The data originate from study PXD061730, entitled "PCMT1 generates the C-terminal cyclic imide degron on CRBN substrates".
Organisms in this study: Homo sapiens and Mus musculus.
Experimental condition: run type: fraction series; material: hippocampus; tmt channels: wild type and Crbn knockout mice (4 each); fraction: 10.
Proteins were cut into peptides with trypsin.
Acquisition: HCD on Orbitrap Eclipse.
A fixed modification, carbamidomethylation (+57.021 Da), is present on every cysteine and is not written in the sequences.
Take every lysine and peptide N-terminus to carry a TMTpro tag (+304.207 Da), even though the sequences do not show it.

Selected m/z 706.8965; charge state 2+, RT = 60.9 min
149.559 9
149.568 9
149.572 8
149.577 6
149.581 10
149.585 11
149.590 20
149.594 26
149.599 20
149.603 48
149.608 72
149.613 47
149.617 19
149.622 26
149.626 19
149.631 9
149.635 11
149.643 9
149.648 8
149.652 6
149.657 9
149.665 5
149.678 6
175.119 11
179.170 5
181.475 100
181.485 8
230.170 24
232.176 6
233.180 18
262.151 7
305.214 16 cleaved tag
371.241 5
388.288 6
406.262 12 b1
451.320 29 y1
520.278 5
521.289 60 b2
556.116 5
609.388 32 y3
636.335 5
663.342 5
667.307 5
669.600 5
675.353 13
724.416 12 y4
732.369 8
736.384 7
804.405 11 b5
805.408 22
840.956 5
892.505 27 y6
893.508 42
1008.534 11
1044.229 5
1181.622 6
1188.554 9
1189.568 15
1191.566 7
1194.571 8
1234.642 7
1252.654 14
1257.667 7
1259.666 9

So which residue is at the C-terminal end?
Lysine, written K.

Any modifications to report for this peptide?
The answer is no.

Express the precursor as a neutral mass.
Multiplying (m/z − 1.00728) by 2 gives a neutral mass of 1411.778 Da.

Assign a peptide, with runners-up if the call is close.
TDPADGTK - 95%

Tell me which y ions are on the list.
y1, y3, y4 and y6.

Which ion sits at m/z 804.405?
The signal at m/z 804.405 corresponds to b5, namely the first 5 residues (TDPAD), charge 1+.

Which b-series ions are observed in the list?
b1, b2 and b5.